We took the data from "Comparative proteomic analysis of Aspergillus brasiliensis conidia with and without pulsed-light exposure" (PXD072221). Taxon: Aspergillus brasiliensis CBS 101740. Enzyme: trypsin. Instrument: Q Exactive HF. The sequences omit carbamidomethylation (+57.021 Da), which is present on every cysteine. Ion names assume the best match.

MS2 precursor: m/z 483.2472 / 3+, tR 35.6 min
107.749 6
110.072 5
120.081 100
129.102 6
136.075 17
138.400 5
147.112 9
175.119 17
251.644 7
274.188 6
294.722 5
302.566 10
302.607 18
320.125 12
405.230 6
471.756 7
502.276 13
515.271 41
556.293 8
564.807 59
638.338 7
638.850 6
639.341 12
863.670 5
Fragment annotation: 110.072 (Imm-H) | 120.081 (Imm-F) | 175.119 (y1) | 251.644 (y4 2+) | 274.188 (y2) | 320.125 (b3) | 405.230 (y3) | 471.756 (y7 2+) | 502.276 (y4) | 515.271 (y8 2+) | 556.293 (y9-NH3 2+) | 564.807 (y9 2+) | 638.338 (y10 2+) | 639.341 (y5)
Best hit: DGFVSFRHPMVR 99%
Mods: none
Elemental formula: C65H98N20O16S
Backbone bonds with an ion: 9 of 11
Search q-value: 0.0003
Protein's organism: Aspergillus brasiliensis
Residues whose order the peaks leave open: D1-G2, F6-R7